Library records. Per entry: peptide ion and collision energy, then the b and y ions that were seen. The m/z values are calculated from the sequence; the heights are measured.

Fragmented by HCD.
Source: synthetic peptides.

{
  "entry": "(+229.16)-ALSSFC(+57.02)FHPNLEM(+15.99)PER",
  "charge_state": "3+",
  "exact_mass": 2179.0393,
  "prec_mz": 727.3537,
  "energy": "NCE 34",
  "data": [[175.12, 66, "y1+"], [301.21, 77, "b1+"], [304.16, 2, "y2+"], [401.21, 28, "y3+"], [414.29, 19, "b2+"], [501.24, 28, "y8++"], [501.32, 23, "b3+"], [548.25, 13, "y4+"], [569.77, 11, "y9++"], [588.36, 45, "b4+"], [590.29, 62, "b8++"], [638.82, 6, "b9++"], [695.84, 23, "b10++"], [735.42, 70, "b5+"], [752.38, 17, "b11++"], [790.38, 9, "y6+"], [816.91, 28, "b12++"], [890.42, 9, "b13++"], [895.45, 100, "b6+"], [904.42, 13, "y7+"], [1001.47, 79, "y8+"], [1003.47, 15, "b15++"], [1042.52, 83, "b7+"], [1179.58, 15, "b8+"]]
}

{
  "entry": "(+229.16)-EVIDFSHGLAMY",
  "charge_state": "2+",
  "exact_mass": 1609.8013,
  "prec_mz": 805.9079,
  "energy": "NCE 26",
  "data": [[313.12, 2, "y2+"], [359.21, 1, "b1+"], [458.28, 1, "b2+"], [529.28, 8, "b7++"], [557.79, 44, "b8++"], [571.37, 1, "b3+"], [614.33, 45, "b9++"], [649.85, 100, "b10++"], [686.39, 9, "b4+"], [691.32, 4, "y6+"], [715.37, 32, "b11++"], [778.36, 1, "y7+"], [833.46, 4, "b5+"], [920.49, 12, "b6+"], [925.42, 3, "y8+"], [1057.55, 7, "b7+"], [1114.57, 1, "b8+"], [1153.53, 1, "y10+"]]
}

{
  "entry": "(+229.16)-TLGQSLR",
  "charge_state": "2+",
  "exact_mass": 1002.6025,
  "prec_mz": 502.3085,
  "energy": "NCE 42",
  "data": [[175.12, 100, "y1+"], [288.20, 11, "y2+"], [331.22, 23, "b1+"], [375.24, 7, "y3+"], [444.30, 20, "b2+"], [501.32, 30, "b3+"], [503.29, 3, "y4+"], [560.32, 15, "y5+"], [629.38, 34, "b4+"], [673.40, 15, "y6+"], [716.41, 30, "b5+"]]
}

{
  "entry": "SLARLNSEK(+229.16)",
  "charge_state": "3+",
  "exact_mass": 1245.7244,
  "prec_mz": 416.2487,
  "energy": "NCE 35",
  "data": [[201.12, 11, "b2+"], [376.28, 44, "y1+"], [410.24, 2, "y5++"], [428.26, 6, "b4+"], [488.29, 7, "y6++"], [505.32, 12, "y2+"], [523.81, 100, "y7++"], [541.35, 3, "b5+"], [580.35, 10, "y8++"], [592.35, 12, "y3+"], [655.39, 6, "b6+"], [706.39, 9, "y4+"], [742.42, 1, "b7+"], [819.48, 7, "y5+"], [871.46, 2, "b8+"]]
}

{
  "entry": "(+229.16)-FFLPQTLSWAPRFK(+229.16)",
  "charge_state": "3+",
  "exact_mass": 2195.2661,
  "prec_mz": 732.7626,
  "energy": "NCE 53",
  "data": [[376.28, 19, "y1+"], [377.24, 100, "b1+"], [388.75, 2, "y4++"], [523.34, 17, "y2+"], [524.31, 63, "b2+"], [637.39, 37, "b3+"], [776.50, 4, "y4+"], [847.54, 2, "y5+"], [862.50, 3, "b5+"], [963.55, 1, "b6+"], [1033.61, 1, "y6+"], [1120.65, 2, "y7+"]]
}

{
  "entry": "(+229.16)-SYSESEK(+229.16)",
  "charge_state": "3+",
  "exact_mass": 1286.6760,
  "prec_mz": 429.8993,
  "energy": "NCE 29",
  "data": [[296.68, 5, "y3++"], [361.20, 1, "y4++"], [376.28, 56, "y1+"], [480.27, 100, "b2+"], [505.32, 34, "y2+"], [567.30, 32, "b3+"], [592.35, 97, "y3+"], [696.34, 10, "b4+"], [721.39, 9, "y4+"], [808.42, 6, "y5+"]]
}

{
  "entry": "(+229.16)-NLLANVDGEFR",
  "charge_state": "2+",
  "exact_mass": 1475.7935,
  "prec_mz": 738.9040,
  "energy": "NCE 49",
  "data": [[175.12, 73, "y1+"], [322.19, 70, "y2+"], [344.21, 100, "b1+"], [451.23, 1, "y3+"], [457.30, 45, "b2+"], [508.25, 36, "y4+"], [570.38, 24, "b3+"], [623.28, 2, "y5+"], [641.42, 13, "b4+"], [722.35, 1, "y6+"], [755.46, 10, "b5+"], [907.43, 2, "y8+"]]
}

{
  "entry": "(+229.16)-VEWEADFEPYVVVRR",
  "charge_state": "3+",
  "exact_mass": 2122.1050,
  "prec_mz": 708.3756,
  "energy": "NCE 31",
  "data": [[175.12, 63, "y1+"], [265.18, 3, "y4++"], [314.72, 4, "y5++"], [329.24, 17, "b1+"], [331.22, 5, "y2+"], [396.25, 5, "y6++"], [430.29, 10, "y3+"], [444.77, 100, "y7++"], [458.28, 36, "b2+"], [509.30, 7, "y8++"], [529.36, 11, "y4+"], [582.83, 36, "y9++"], [628.43, 12, "y5+"], [640.34, 3, "y10++"], [644.36, 31, "b3+"], [675.86, 10, "y11++"]]
}

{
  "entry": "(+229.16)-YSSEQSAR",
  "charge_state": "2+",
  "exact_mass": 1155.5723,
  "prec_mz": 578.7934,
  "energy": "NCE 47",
  "data": [[175.12, 100, "y1+"], [246.16, 14, "y2+"], [333.19, 9, "y3+"], [393.23, 33, "b1+"], [461.25, 28, "y4+"], [480.27, 26, "b2+"], [567.30, 37, "b3+"], [677.32, 9, "y6+"], [696.34, 65, "b4+"], [764.35, 19, "y7+"], [824.40, 17, "b5+"]]
}